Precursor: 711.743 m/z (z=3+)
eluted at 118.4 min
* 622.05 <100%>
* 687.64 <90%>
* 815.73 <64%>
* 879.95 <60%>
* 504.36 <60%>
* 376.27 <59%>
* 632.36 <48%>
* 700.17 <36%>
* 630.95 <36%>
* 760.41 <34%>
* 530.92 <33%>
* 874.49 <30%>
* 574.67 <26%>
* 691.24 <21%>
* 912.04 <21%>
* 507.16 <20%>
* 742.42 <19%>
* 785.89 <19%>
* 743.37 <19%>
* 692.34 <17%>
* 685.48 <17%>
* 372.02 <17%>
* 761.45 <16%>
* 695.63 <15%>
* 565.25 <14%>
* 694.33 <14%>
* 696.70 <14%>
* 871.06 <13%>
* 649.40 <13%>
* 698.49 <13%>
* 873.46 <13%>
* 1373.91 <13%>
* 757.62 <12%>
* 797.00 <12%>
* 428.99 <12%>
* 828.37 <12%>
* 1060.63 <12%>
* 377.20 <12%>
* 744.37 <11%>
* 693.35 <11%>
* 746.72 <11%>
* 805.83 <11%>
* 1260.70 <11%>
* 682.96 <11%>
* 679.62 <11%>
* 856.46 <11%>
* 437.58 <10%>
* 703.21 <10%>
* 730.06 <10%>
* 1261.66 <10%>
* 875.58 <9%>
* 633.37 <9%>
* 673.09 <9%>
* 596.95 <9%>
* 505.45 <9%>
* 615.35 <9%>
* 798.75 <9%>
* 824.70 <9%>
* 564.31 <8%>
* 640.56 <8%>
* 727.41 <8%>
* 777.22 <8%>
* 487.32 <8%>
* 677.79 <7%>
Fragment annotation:
- 376.27: y1 +K[+229.1629]
- 504.36: y2 +Q
- 632.36: y3 +Q
- 760.41: y4 +Q
- 873.46: y5 +L
- 874.49: b5
- 1060.63: b6 +W
- 530.92: b6^2
- 1260.70: b8 +SL
- 1373.91: b9 +L
- 687.64: b9^2
- 815.73: b11^2 +QQ
- 879.95: b12^2 +Q
- 487.32: y2-17
- 615.35: y3-17
- 565.25: b7-18^2
- 622.05: b8-18^2 or y8-17^2
- 742.42: y4-18 or b10-18^2
- 856.46: b5-18 or y5-17
- 377.20: y1 M+1
- 505.45: y2 M+1
- 633.37: y3 M+1
- 761.45: y4 M+1
- 875.58: b5 M+1
- 1261.66: b8 M+1
Match: [+229.1629]-MLETK[+42.0106]WSLLQQQK[+229.1629], firm
Modifications: a TMT 6/10/11-plex tag on the N-terminus, acetylation on K5 and a TMT 6/10/11-plex tag on K13
Formula: C91[13C]8H163N21[15N]2O26S
Cleavages seen: 7 of 12
Protein: Keratin, type II cytoskeletal 8 (KRT8, P05787)
Residues: 118-130
Protein's organism: Homo sapiens
Observed mass: 2132.207 Da
Stretches of unproven order: M1-K5, S7-L8

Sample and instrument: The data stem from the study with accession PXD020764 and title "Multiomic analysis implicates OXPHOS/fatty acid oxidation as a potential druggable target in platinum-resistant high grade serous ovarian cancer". The sample is from Homo sapiens. Conditions of this sample: material: cells; health: high grade serous ovarian cancer; extract: acetyl-lysine peptide enrichment (acetylome); multiplexed conditions: cell line pairs (platinum-sensitive and resistant), carboplatin 8 h, 24 h or vehicle, plus bridge channel. Digestion of the proteins employed trypsin. MS/MS on Orbitrap Fusion, fragmentation by CID. Low-resolution MS/MS; allow 0.5 m/z on fragment masses.